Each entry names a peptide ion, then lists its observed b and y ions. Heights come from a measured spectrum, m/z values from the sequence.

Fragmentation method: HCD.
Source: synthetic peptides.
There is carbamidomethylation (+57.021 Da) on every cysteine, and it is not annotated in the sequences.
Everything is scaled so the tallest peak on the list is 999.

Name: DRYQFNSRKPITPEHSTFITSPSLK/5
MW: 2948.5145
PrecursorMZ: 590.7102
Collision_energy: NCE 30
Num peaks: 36
147.113 200 y1
222.644 120 y4^2
260.197 120 y2
266.160 40 y5^2
282.132 20 b4^2
316.684 30 y6^2
347.229 90 y3
435.199 30 b3
444.282 719 y4
469.249 20 b11^3
502.932 70 b12^3
531.314 410 y5
534.255 50 b8^2
535.283 20 b13^3
563.257 100 b4
578.297 110 b14^3
585.649 20 y16^3
598.302 100 b9^2
609.330 80 y11^2
623.983 370 b15^3
628.347 30 y17^3
632.361 999 y6
652.994 250 b16^3
686.677 509 b17^3
703.370 80 b11^2
722.378 110 y13^2
735.699 350 b18^3
745.445 230 y7
747.406 30 y20^3
753.894 50 b12^2
772.901 70 y14^2
773.394 140 b19^3
866.942 130 b14^2
892.514 140 y8
935.471 40 b15^2
993.562 40 y9

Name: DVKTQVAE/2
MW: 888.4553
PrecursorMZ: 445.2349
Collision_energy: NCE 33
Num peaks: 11
148.060 999 y1
215.103 80 b2
219.098 559 y2
286.656 50 b5^2
318.166 30 y3
343.198 60 b3
444.245 70 b4
572.304 679 b5
671.372 290 b6
675.367 220 y6
742.409 30 b7

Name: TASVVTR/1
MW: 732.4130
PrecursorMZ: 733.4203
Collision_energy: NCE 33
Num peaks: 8
173.092 165 b2
175.119 999 y1
260.124 474 b3
276.167 175 y2
359.193 669 b4
375.235 124 y3
458.261 350 b5
632.373 72 y6

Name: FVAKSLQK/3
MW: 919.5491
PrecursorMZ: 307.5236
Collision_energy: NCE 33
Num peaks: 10
147.113 450 y1
247.144 50 b2
275.171 390 y2
302.195 100 y5^2
337.713 110 y6^2
387.248 60 y7^2
388.255 200 y3
475.287 999 y4
603.382 340 y5
674.420 330 y6

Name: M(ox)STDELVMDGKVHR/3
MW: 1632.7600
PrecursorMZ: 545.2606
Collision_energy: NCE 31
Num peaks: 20
175.119 559 y1
235.075 370 b2
270.174 60 y4^2
298.685 519 y5^2
312.178 190 y2
356.198 140 y6^2
411.246 320 y3
421.719 609 y7^2
471.253 719 y8^2
527.795 649 y9^2
539.341 70 y4
592.316 430 y10^2
596.363 380 y5
649.830 589 y11^2
693.276 120 b6
700.354 999 y12^2
711.390 529 y6
743.870 539 y13^2
842.430 749 y7
941.499 290 y8

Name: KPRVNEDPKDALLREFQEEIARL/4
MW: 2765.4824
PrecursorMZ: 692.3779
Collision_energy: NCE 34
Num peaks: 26
132.102 30 y1
226.155 230 b2
359.240 30 y3
420.222 100 b7^2
468.749 20 b8^2
472.324 50 y4
532.796 30 b9^2
590.309 30 b10^2
601.367 50 y5
611.007 110 y15^3
625.828 20 b11^2
643.358 929 y16^3
645.844 40 y10^2
682.370 20 b12^2
702.386 100 y11^2
724.410 40 b6
730.409 50 y6
738.912 10 b13^2
758.928 110 y12^2
794.446 260 y13^2
839.437 999 b7
851.960 739 y14^2
858.468 20 y7
880.136 30 y22^3
916.007 190 y15^2
964.534 60 y16^2

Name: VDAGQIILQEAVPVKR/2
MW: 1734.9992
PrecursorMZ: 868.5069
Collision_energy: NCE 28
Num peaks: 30
175.119 160 y1
215.103 50 b2
286.140 60 b3
303.214 60 y2
343.161 40 b4
402.282 20 y3
471.220 290 b5
499.335 999 y4
520.317 20 y9^2
576.859 40 y10^2
584.304 350 b6
598.404 160 y5
633.401 80 y11^2
669.441 220 y6
697.388 230 b7
725.941 130 y13^2
761.459 490 y14^2
798.483 320 y7
810.472 100 b8
818.973 80 y15^2
926.542 500 y8
938.531 60 b9
1039.626 739 y9
1067.573 60 b10
1138.610 100 b11
1152.710 699 y10
1237.679 90 b12
1265.794 220 y11
1393.853 20 y12
1450.874 20 y13